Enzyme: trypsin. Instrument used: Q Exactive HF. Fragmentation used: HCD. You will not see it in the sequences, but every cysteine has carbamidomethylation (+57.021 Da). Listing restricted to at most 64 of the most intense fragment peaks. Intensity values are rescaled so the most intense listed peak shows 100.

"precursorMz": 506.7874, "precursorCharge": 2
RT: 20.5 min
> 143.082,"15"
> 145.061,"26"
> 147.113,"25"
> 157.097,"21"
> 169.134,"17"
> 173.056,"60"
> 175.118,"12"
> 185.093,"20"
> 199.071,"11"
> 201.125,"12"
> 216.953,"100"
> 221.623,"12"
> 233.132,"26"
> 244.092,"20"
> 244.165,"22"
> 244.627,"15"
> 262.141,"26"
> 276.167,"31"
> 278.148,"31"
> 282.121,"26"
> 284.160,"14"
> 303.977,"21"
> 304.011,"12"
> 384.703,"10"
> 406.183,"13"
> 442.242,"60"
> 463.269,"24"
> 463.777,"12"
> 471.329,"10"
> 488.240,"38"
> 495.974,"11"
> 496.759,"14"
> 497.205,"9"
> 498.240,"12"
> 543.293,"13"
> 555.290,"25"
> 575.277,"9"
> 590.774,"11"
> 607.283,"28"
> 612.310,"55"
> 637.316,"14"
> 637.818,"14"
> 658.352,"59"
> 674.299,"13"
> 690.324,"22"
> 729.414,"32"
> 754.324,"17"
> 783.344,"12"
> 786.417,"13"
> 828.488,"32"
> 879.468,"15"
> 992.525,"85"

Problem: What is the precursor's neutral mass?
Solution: In daltons, 1011.560, from (m/z − 1.00728) × 2.

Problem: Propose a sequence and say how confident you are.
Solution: SPVEEVKPK
Confidence: high, 99%
Close rivals: none

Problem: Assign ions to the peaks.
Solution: y1 147.11 | a2 157.10 | b2 185.09 | y2 244.17 | b3 284.16 | y8++ 463.27 | y4 471.33 | y6 729.41 | y7 828.49

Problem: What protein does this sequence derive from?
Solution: Neurofilament medium polypeptide (NEFM, O77788), residues 695 to 703.

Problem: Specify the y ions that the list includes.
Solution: y1, y2, y4, y6, y7 and y8.

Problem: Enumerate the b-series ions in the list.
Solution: b2 and b3.